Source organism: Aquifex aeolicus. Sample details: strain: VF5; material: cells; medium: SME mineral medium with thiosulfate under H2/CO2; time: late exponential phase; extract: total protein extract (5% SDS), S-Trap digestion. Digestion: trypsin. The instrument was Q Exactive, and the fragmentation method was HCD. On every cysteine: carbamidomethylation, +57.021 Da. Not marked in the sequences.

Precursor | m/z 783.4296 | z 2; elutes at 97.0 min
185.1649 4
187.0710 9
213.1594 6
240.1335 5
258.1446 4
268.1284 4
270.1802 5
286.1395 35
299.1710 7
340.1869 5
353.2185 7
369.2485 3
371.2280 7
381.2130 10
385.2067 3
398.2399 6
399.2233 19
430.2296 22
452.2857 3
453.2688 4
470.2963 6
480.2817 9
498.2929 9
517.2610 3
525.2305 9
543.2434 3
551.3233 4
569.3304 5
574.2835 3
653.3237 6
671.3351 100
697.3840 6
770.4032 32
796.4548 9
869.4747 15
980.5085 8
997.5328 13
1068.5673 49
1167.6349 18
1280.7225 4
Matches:
* EGVLVAQVVPGSPADK | high
Formula: C69H116N18O23; Explained intensity: 95%; Bond coverage: 11 of 15
Peak assignments: 185.1649: VL-CO internal | 187.0710: b2 | 213.1594: VL internal | 258.1446: a3 | 268.1284: b3-H2O | 270.1802: GVL internal | 286.1395: b3 | 299.1710: VAQ internal | 353.2185: VVPG internal | 369.2485: GVLV internal | 371.2280: a4 | 381.2130: b4-H2O | 398.2399: VAQV internal | 399.2233: b4 | 430.2296: y4 | 470.2963: a5 | 480.2817: b5-H2O | 498.2929: b5 | 517.2610: y5 | 525.2305: PGSPAD internal | 551.3233: b6-H2O | 569.3304: b6 | 574.2835: y6 | 653.3237: y7-H2O | 671.3351: y7 | 697.3840: b7 | 770.4032: y8 | 796.4548: b8 | 869.4747: y9 | 980.5085: y10-NH3 | 997.5328: y10 | 1068.5673: y11 | 1167.6349: y12 | 1280.7225: y13